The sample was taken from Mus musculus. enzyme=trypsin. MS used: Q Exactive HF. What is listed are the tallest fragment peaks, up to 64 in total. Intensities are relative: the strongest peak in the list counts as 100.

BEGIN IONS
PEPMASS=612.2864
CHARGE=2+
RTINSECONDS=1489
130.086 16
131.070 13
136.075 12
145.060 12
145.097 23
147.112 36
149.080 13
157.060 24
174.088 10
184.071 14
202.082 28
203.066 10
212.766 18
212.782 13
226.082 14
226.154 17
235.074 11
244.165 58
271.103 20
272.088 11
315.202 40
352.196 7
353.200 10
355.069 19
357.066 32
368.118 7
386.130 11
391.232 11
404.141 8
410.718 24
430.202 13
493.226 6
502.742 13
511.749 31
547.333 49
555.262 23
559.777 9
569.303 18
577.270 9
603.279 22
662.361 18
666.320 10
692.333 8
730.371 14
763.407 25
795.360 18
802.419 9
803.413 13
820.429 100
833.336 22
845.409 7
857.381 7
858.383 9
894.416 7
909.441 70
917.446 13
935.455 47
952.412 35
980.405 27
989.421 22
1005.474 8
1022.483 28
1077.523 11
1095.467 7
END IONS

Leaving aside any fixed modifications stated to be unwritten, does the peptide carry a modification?
The answer is no.

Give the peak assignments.
y1-NH3+: 130.086
internal GS: 145.060
y1+: 147.112
a3+: 174.088
b3-H2O+: 184.071
b3+: 202.082
internal SD: 203.066
y2-H2O+: 226.154
y2+: 244.165
b4-H2O+: 271.103
b5-H2O+: 386.130
y3+: 391.232
b5+: 404.141
y7++: 410.718
internal GTDR: 430.202
y9-H2O++: 502.742
y9++: 511.749
y4+: 547.333
y10++: 555.262
precursor-H2O++: 603.279
y5+: 662.361
y6+: 763.407
y7-H2O+: 802.419
y7+: 820.429
b9+: 833.336
y8-H2O+: 917.446
y8+: 935.455
a10+: 952.412
b10+: 980.405
y9+: 1022.483

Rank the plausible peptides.
- GGSSDGTDRFPK - 99%